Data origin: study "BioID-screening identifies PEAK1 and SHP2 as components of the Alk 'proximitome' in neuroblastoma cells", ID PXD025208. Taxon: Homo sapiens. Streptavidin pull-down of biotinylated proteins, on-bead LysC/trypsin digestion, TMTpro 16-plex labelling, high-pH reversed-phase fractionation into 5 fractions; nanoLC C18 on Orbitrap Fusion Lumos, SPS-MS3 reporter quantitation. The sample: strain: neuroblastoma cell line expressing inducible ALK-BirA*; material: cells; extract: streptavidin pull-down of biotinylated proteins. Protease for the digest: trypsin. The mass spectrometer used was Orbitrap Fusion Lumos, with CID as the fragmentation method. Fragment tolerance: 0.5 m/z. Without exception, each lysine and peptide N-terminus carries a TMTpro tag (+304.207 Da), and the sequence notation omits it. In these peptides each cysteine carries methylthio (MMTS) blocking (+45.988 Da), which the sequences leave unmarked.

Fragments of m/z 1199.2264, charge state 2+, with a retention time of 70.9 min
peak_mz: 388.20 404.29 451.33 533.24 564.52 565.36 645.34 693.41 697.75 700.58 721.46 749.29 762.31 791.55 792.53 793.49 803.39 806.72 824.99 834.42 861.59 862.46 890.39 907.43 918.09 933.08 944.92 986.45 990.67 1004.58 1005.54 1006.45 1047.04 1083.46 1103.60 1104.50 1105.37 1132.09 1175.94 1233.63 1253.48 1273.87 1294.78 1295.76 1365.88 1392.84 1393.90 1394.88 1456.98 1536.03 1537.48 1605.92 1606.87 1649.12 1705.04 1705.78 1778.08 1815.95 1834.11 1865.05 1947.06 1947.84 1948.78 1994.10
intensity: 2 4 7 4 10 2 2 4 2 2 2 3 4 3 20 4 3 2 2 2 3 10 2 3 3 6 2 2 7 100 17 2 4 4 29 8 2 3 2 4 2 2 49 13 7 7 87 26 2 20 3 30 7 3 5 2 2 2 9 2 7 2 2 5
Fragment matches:
451.33  y1
564.52  y2
693.41  y3
792.53  y4
907.43  y5
1004.58  y6
1103.60  y7
1536.03  y8
1649.12  y9
1778.08  y10
1865.05  y11
933.08  y11++
1994.10  y12
404.29  b1
533.24  b2
749.29  b4
862.46  b5
1294.78  b6
1393.90  b7
1605.92  b9
1705.04  b10
1834.11  b11
1947.06  b12
1815.95  b11-H2O
721.46  a4
1365.88  a7
565.36  y2 M+1
793.49  y4 M+1
1005.54  y6 M+1
1104.50  y7 M+1
1295.76  b6 M+1
1394.88  b7 M+1
1606.87  b9 M+1
Proposed sequence: VESEIKVPDVELK, very high, 99%
Modified residues: only the fixed ones
Mass error: +1.4 ppm
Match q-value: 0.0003
Precursor neutral mass: 2396.438 Da